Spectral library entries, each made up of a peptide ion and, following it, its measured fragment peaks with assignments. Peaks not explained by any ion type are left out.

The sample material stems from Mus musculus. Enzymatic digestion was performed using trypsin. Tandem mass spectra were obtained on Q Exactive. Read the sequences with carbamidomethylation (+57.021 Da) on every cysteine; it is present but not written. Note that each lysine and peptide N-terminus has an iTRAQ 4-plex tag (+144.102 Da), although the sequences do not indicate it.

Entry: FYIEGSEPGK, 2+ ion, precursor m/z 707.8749
• 102.055/16 (imm. E)
• 120.081/34 (imm. F)
• 136.076/48 (imm. Y)
• 145.108/241 (whole tag)
• 243.133/15 (int. IE)
• 264.183/80 (a1)
• 291.214/264 (y1)
• 292.178/257 (b1)
• 348.236/134 (y2)
• 427.245/35 (a2)
• 427.278/21 (y3-18)
• 445.289/999 (y3)
• 455.241/224 (b2)
• 540.329/60 (a3)
• 556.321/104 (y4-18)
• 568.325/89 (b3)
• 574.331/32 (y4)
• 661.363/34 (y5)
• 697.366/45 (b4)
• 718.385/153 (y6)
• 754.391/21 (b5)
• 823.410/26 (b6-18)
• 829.419/36 (y7-18)
• 847.428/102 (y7)
• 952.450/16 (b7-18)
• 960.514/45 (y8)
• 1123.581/36 (y9)
Match probability: 99%

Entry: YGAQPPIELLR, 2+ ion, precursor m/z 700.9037
• 136.076/175 (imm. Y)
• 145.108/448 (whole tag)
• 158.092/88 (y1-17)
• 175.119/474 (y1)
• 280.177/58 (a1)
• 308.173/172 (b1)
• 308.197/57 (int. PPI)
• 340.185/63 (int. PIE)
• 365.196/67 (b2)
• 401.287/161 (y3)
• 408.237/251 (a3)
• 436.231/449 (b3)
• 536.296/166 (a4)
• 550.325/124 (int. PPIEL)
• 564.290/516 (b4)
• 740.466/207 (y6)
• 820.494/208 (y7-17)
• 837.519/999 (y7)
• 948.554/105 (y8-17)
• 965.579/114 (y8)
• 1036.614/94 (y9)
• 1093.637/430 (y10)
Match probability: 99%

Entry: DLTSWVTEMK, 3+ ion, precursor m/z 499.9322
• 102.055/84 (imm. E)
• 145.108/389 (whole tag)
• 159.092/381 (imm. W)
• 260.136/102 (b1)
• 291.215/999 (y1)
• 373.219/205 (b2)
• 422.255/542 (y2)
• 456.257/122 (b3-18)
• 474.269/103 (b3)
• 533.286/128 (y3-18)
• 543.289/312 (b4-18)
• 551.298/135 (y3)
• 561.301/254 (b4)
• 652.346/420 (y4)
• 719.386/104 (a5)
• 729.368/128 (b5-18)
• 747.381/70 (b5)
Match probability: 99%